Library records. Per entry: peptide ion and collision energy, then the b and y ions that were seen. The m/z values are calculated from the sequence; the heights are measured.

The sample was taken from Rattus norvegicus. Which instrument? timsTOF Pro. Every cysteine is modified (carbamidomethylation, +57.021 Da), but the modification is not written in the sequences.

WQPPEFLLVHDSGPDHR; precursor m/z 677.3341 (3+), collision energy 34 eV
> 312.178 63 (y2)
> 315.145 43 (b2)
> 460.702 67 (y8++)
> 566.778 43 (y10++)
> 696.855 48 (y12++)
> 761.376 31 (y13++)
> 783.338 28 (y7)
> 809.902 44 (y14++)
> 858.429 100 (y15++)
> 859.912 39 (b15++)
> 920.397 19 (y8)
> 1132.549 36 (y10)
> 1245.633 38 (y11)

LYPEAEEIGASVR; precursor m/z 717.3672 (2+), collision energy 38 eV
> 489.278 72 (y5)
> 602.362 72 (y6)
> 703.330 100 (b6)
> 731.405 60 (y7)
> 860.447 57 (y8)
> 931.484 81 (y9)
> 1073.515 12 (b10)
> 1157.580 56 (y11)

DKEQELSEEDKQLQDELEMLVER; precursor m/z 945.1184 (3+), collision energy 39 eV
> 304.162 40 (y2)
> 373.172 48 (b3)
> 403.230 48 (y3)
> 501.230 55 (b4)
> 743.357 48 (b6)
> 751.880 87 (y12++)
> 786.873 100 (b13++)
> 830.389 71 (b7)
> 889.481 61 (y7)
> 1018.524 28 (y8)
> 1102.541 58 (y18++)
> 1133.551 46 (y9)
> 1203.501 32 (b10)
> 1374.693 36 (y11)

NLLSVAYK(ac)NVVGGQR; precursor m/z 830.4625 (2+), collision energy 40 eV
> 228.134 34 (b2)
> 341.218 100 (b3)
> 360.199 22 (y3)
> 417.220 58 (y4)
> 428.250 20 (b4)
> 516.289 60 (y5)
> 527.319 36 (b5)
> 598.356 24 (b6)
> 615.357 71 (y6)
> 729.400 32 (y7)
> 761.419 37 (b7)
> 899.506 41 (y8)
> 931.525 14 (b8)
> 1045.568 26 (b9)
> 1062.569 29 (y9)
> 1133.606 57 (y10)
> 1144.636 38 (b10)
> 1232.675 29 (y11)
> 1243.704 23 (b11)
> 1300.726 38 (b12)
> 1319.707 58 (y12)
> 1357.747 17 (b13)
> 1432.791 11 (y13)
> 1485.806 5 (b14)

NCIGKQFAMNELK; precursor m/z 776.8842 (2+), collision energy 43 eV
> 260.197 81 (y2)
> 275.081 42 (b2)
> 388.165 100 (b3)
> 389.239 64 (y3)
> 503.282 76 (y4)
> 573.281 64 (b5)
> 634.323 95 (y5)
> 701.340 47 (b6)
> 705.360 41 (y6)
> 848.408 14 (b7)
> 852.428 51 (y7)
> 919.445 55 (b8)
> 980.487 59 (y8)
> 1050.486 51 (b9)
> 1164.529 46 (b10)
> 1165.603 12 (y10)
> 1278.688 29 (y11)
> 1293.571 79 (b11)

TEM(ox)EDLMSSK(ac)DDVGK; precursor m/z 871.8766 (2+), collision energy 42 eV
> 231.098 100 (b2)
> 303.203 72 (y3)
> 378.133 61 (b3)
> 418.230 39 (y4)
> 507.176 39 (b4)
> 533.257 63 (y5)
> 622.203 32 (b5)
> 703.362 17 (y6)
> 735.287 61 (b6)
> 790.394 48 (y7)
> 866.327 90 (b7)
> 877.426 77 (y8)
> 953.359 27 (b8)
> 1008.467 41 (y9)
> 1121.551 36 (y10)
> 1210.497 43 (b10)
> 1236.578 25 (y11)
> 1365.620 52 (y12)
> 1512.656 31 (y13)

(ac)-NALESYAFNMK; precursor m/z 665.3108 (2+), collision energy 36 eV
> 341.182 72 (b3)
> 470.225 84 (b4)
> 539.265 100 (y4)
> 610.302 33 (y5)
> 773.365 33 (y6)
> 860.397 46 (y7)
> 989.440 33 (y8)
> 1102.524 60 (y9)

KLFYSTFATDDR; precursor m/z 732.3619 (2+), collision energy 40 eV
> 242.186 50 (b2)
> 290.146 47 (y2)
> 389.255 68 (b3)
> 405.173 62 (y3)
> 552.318 44 (b4)
> 577.258 26 (y5)
> 639.350 11 (b5)
> 724.326 88 (y6)
> 740.398 56 (b6)
> 825.374 28 (y7)
> 887.466 44 (b7)
> 912.406 100 (y8)
> 958.503 19 (b8)
> 1059.551 7 (b9)
> 1075.469 40 (y9)
> 1174.578 29 (b10)
> 1222.537 42 (y10)
> 1335.622 28 (y11)

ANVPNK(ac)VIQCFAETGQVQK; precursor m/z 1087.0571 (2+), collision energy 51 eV
> 285.156 89 (b3)
> 374.240 69 (y3)
> 382.208 47 (b4)
> 496.251 88 (b5)
> 502.298 56 (y4)
> 559.320 63 (y5)
> 660.367 78 (y6)
> 666.357 100 (b6)
> 765.425 46 (b7)
> 789.410 57 (y7)
> 860.447 98 (y8)
> 878.509 11 (b8)
> 1006.568 59 (b9)
> 1007.516 44 (y9)
> 1166.599 9 (b10)
> 1167.546 75 (y10)
> 1295.605 50 (y11)
> 1313.667 21 (b11)
> 1408.689 10 (y12)
> 1507.757 42 (y13)
> 1614.794 29 (b14)

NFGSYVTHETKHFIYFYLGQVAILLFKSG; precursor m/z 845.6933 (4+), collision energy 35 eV
> 438.235 58 (y4)
> 551.319 75 (y5)
> 664.403 100 (y6)
> 777.487 31 (y7)
> 848.524 44 (y8)
> 1217.087 58 (b20++)

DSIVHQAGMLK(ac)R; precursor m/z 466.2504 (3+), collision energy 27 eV
> 229.658 22 (y3++)
> 316.150 21 (b3)
> 345.224 39 (y2)
> 404.701 44 (b8++)
> 458.309 51 (y3)
> 491.766 84 (y8++)
> 541.300 56 (y9++)
> 552.278 26 (b5)
> 589.349 24 (y4)
> 597.842 100 (y10++)
> 641.358 35 (y11++)
> 646.370 22 (y5)
> 680.336 29 (b6)
> 717.408 29 (y6)
> 808.395 26 (b8)
> 845.466 31 (y7)
> 939.435 20 (b9)
> 982.525 20 (y8)
> 1081.594 25 (y9)

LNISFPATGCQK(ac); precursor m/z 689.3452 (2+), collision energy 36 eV
> 228.134 55 (b2)
> 317.182 25 (y2)
> 341.218 59 (b3)
> 428.250 55 (b4)
> 477.213 47 (y3)
> 534.234 99 (y4)
> 575.319 42 (b5)
> 635.282 23 (y5)
> 672.372 41 (b6)
> 706.319 55 (y6)
> 743.409 18 (b7)
> 803.372 100 (y7)
> 844.456 28 (b8)
> 950.440 35 (y8)
> 1037.472 34 (y9)
> 1150.556 15 (y10)
> 1189.567 20 (b11)
> 1264.599 29 (y11)